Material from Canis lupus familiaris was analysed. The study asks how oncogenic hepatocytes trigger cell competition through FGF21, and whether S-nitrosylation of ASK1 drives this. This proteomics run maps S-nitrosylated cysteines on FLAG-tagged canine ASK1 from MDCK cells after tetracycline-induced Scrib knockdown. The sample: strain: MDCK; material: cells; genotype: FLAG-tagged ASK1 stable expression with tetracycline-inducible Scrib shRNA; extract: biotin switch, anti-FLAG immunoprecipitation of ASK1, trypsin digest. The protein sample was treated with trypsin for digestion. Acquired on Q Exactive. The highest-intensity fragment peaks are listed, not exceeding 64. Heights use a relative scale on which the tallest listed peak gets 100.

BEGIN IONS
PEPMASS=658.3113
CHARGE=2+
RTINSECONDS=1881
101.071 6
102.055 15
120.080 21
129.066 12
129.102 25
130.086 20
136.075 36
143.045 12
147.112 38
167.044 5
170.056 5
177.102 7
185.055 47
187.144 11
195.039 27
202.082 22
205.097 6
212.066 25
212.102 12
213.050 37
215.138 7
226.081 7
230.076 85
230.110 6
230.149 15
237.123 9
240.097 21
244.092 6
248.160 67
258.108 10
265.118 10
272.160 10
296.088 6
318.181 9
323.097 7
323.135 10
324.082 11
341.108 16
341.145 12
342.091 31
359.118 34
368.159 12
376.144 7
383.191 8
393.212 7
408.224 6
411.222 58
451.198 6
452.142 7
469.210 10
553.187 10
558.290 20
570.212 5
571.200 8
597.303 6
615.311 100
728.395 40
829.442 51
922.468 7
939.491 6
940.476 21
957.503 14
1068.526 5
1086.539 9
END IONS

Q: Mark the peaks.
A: y1+ 147.112 | y2+ 248.160 | y3+ 411.222 | y4+ 558.290 | y5+ 615.311 | y6+ 728.395 | y7+ 829.442 | y8+ 957.503 | y9+ 1086.539 | b2+ 230.076 | b3+ 359.118 | y1-H2O+ 129.102 | y1-NH3+ 130.086 | y2-H2O+ 230.149 | y3-H2O+ 393.212 | y5-H2O+ 597.303 | y8-H2O+ 939.491 | y8-NH3+ 940.476 | y9-H2O+ 1068.526 | b2-H2O+ 212.066 | b2-NH3+ 213.050 | b3-H2O+ 341.108 | b3-NH3+ 342.091 | b5-H2O+ 570.212 | b5-NH3+ 571.200 | a2+ 202.082 | int GF-CO 177.102 | int TI-CO 187.144 | int GF 205.097 | int TI 215.138 | int NE-H2O 226.081 | int YT-CO 237.123 | int EQ-H2O 240.097 | int NE 244.092 | int EQ 258.108 | int YT 265.118 | int TIG 272.160 | int IGF 318.181 | int GFY 368.159 | int GFYT 469.210 | immonium Q 101.071 | immonium E 102.055 | immonium F 120.080 | immonium Y 136.075

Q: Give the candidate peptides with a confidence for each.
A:
1. DNEQTIGFYTK - 99%

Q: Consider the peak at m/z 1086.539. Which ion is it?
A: The peak at m/z 1086.539 is the ion y9+, which here means the last 9 residues (EQTIGFYTK), charge 1+.

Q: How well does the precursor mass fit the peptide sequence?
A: Theoretical m/z 658.3119; mass error -0.9 ppm.

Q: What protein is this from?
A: mitogen-activated protein kinase kinase kinase (MAP3K5, A0A8C0M897), residues 767 to 777.